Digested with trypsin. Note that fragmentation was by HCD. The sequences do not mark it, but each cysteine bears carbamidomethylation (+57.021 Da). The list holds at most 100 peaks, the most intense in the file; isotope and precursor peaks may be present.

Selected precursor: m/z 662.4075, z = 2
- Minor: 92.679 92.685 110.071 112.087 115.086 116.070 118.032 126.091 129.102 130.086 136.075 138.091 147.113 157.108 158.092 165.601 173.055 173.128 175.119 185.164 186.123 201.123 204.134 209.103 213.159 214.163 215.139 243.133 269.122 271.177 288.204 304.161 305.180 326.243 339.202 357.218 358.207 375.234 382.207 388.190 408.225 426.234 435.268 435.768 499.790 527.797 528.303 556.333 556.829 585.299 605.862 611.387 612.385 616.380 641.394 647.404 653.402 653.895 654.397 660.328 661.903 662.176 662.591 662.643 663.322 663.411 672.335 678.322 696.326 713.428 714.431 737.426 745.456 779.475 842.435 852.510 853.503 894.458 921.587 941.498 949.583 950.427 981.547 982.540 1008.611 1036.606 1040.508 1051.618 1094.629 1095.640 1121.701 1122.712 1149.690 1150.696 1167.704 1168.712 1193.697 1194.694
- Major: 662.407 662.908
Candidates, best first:
  IVIERPAK(+42.01)SIR	0.90
Chemical formula: C59H106N18O16 | Precursor error: -2.2 ppm | Share of listed intensity explained: 89% | Residues the ladder does not order: none
Explained peaks: 662.407 is parent++, 662.908 is parent++ 13C, 663.411 is parent++ 13C2, 185.164 is a2, 175.119 is y1, 713.428 is y6, 213.159 is b2, 1094.629 is y9-NH3, 435.268 is y7++, 981.547 is y8-NH3, 1095.640 is y9-NH3 13C, 1121.701 is a10, 714.431 is y6 13C, 852.510 is y7-NH3, 126.091 is immonium K(ac)-NH3, 611.387 is b5, 112.087 is immonium R-NH3, 1193.697 is y10-NH3, 435.768 is y7++ 13C, 1036.606 is b9, 243.133 is int. IE, 158.092 is y1-NH3, 1122.712 is a10 13C, 1149.690 is b10, 1194.694 is y10-NH3 13C, 653.895 is parent-NH3++, 339.202 is int. PAK(+42.01), 357.218 is y6++, 654.397 is parent-NH3++ 13C, 215.139 is int. IE-CO, 1150.696 is b10 13C, 1008.611 is a9, 949.583 is b8, 358.207 is y3-NH3, 375.234 is y3, 616.380 is y5, 556.333 is y9++, 326.243 is b3, 499.790 is y8++, 288.204 is y2, 271.177 is y2-NH3, 157.108 is y1-H2O, 201.123 is int. SI, 605.862 is y10++, 653.402 is parent-H2O++, 779.475 is b7, 612.385 is b5 13C, 921.587 is a8, 214.163 is b2 13C, 426.234 is int. PAK(+42.01)S, 173.128 is int. SI-CO